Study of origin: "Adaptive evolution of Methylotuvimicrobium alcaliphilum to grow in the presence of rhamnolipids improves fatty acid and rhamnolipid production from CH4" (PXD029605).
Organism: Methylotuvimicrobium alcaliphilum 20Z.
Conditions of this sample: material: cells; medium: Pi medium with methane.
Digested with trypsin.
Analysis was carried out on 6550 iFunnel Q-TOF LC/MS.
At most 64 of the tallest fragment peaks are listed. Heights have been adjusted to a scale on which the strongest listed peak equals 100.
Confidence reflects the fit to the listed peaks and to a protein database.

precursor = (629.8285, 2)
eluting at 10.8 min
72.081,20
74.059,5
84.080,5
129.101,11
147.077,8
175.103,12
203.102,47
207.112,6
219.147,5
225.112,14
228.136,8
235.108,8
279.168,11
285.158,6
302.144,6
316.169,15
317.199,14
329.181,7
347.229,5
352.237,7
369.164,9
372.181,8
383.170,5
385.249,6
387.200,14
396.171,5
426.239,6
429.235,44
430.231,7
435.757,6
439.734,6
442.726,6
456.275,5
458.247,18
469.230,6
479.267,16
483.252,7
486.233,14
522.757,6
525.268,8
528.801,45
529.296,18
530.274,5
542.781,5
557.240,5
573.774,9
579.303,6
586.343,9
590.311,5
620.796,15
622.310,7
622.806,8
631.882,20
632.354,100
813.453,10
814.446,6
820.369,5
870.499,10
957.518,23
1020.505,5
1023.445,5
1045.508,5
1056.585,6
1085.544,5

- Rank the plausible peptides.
  * SDVSGGGIKPWR	confident

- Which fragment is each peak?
  72.081 immonium V; 84.080 immonium K-NH3; 228.136 int GGI; 285.158 int GGGI; 435.757 y8^2; 458.247 y3; 479.267 y9^2; 528.801 y10^2; 542.781 b11^2; 586.343 y4; 870.499 y8; 957.518 y9; 1056.585 y10

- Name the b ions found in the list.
  b11.

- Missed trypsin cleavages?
  Missed sites: 0.

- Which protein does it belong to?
  Large ribosomal subunit protein uL4 (rplD, G4STL7), residues 55 to 66.